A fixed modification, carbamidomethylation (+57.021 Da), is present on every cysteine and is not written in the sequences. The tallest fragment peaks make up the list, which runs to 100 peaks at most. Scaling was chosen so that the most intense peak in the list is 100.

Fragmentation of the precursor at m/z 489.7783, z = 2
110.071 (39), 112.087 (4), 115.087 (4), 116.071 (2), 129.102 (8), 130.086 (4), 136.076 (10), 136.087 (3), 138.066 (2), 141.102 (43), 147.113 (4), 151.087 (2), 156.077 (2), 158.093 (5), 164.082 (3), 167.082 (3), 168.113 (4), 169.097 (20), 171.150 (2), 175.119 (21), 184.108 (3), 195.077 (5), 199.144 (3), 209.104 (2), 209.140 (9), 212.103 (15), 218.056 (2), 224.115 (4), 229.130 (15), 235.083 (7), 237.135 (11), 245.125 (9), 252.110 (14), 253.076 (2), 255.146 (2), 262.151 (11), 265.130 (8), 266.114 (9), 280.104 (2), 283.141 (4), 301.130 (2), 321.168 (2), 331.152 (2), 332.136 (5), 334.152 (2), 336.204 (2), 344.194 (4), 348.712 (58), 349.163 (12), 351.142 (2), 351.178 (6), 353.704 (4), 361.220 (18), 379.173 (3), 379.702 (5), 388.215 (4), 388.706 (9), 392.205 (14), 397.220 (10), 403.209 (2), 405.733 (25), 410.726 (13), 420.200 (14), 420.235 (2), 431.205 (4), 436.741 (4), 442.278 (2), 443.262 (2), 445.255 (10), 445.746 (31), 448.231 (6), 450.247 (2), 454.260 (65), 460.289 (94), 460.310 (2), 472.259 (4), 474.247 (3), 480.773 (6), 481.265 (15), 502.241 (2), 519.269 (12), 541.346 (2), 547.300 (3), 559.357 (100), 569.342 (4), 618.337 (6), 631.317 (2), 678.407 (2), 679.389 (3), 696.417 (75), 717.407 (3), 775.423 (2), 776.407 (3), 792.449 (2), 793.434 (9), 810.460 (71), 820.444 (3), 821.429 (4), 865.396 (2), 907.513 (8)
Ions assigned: 175.12 = y1 +R; 262.15 = y2 +S; 361.22 = y3 +V; 460.29 = y4 +V; 559.36 = y5 +V; 696.42 = y6 +H; 348.71 = y6++; 810.46 = y7 +N; 405.73 = y7++; 907.51 = y8 +P; 454.26 = y8++; 169.10 = b2 +AP; 283.14 = b3 +N; 420.20 = b4 +H; 519.27 = b5 +V; 618.34 = b6 +V; 717.41 = b7 +V; 158.09 = y1-NH3; 245.13 = y2-NH3; 344.19 = y3-NH3; 442.28 = y4-H2O; 443.26 = y4-NH3; 541.35 = y5-H2O; 678.41 = y6-H2O; 679.39 = y6-NH3; 792.45 = y7-H2O; 793.43 = y7-NH3; 397.22 = y7-NH3++; 445.26 = y8-H2O++; 445.75 = y8-NH3++; 151.09 = b2-H2O; 265.13 = b3-H2O; 266.11 = b3-NH3; 502.24 = b5-NH3; 141.10 = a2; 255.15 = a3; 392.21 = a4; 480.77 = precursor-H2O++; 481.27 = precursor-NH3++; 171.15 = internal VV-CO; 184.11 = internal PN-CO; 199.14 = internal VV; 209.14 = internal HV-CO; 212.10 = internal PN; 224.12 = internal NH-CO; 237.14 = internal HV; 252.11 = internal NH; 336.20 = internal HVV; 349.16 = internal PNH; 351.18 = internal NHV; 448.23 = internal PNHV; 450.25 = internal NHVV; 547.30 = internal PNHVV; 110.07 = Imm-H; 112.09 = Imm-R-NH3
Possible peptides:
- APNHVVVSR, 0.99
Modifications: none
Formula: C42H71N15O12
Calculated monoisotopic mass: 977.5407 Da
Mass error: +1.4 ppm
Explained intensity: 84%
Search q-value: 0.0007

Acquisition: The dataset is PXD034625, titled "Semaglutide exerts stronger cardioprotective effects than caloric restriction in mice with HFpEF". The specimen is from Mus musculus. The sample: material: blood plasma. The protease used was trypsin. Fragmentation used: HCD.